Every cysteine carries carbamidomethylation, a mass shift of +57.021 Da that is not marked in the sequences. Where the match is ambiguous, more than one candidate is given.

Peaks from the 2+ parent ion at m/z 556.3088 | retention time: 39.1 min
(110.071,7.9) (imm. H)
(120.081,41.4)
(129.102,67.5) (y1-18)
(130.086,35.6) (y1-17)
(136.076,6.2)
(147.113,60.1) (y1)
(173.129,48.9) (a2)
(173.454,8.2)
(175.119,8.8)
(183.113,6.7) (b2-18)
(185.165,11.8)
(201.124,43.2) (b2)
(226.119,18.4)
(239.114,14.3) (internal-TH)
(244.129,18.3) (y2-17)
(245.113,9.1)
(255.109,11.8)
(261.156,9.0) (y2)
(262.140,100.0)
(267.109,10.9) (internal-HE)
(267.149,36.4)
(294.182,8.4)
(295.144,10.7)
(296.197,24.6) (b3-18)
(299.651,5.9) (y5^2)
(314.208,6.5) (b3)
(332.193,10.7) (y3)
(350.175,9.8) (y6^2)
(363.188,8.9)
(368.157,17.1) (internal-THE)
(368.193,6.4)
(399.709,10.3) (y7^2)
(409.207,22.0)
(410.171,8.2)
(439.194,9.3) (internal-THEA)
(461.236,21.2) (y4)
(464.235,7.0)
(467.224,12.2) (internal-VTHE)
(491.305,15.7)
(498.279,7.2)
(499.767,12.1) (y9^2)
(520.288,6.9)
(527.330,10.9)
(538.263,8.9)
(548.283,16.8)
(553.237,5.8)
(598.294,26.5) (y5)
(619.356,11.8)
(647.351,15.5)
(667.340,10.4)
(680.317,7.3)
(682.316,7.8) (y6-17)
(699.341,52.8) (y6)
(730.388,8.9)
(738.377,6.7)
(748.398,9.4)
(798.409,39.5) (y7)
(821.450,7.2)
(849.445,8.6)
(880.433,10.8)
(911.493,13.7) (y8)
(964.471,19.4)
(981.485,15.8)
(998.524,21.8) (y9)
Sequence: ISIVTHEANK, high, 99%
Modified residues: none | Chemical formula: C48H82N14O16 | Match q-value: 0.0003 | Source protein: Methyltransferase domain protein (HMPREF0397_0624, D5RBN9) | Position in protein: 302-311 | Measured neutral mass: 1110.603 Da | Residues whose order the peaks leave open: none
Probably co-isolated: DRIYVTTDK, charge 2, m/z 555.79; its peaks: 262.140 y2; 363.188 y3; 464.235 y4; 548.283 b4; 647.351 b5; 748.398 b6; 849.445 b7; 964.471 b8

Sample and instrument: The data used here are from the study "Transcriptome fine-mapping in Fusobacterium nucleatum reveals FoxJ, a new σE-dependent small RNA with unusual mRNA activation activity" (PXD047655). The biological source of the sample is Fusobacterium nucleatum subsp. nucleatum ATCC 23726. The sample: strain: ATCC 23726; material: cells; genome: NZ_CP028109.1. The sample was digested using trypsin. Acquisition: HCD on Orbitrap Fusion.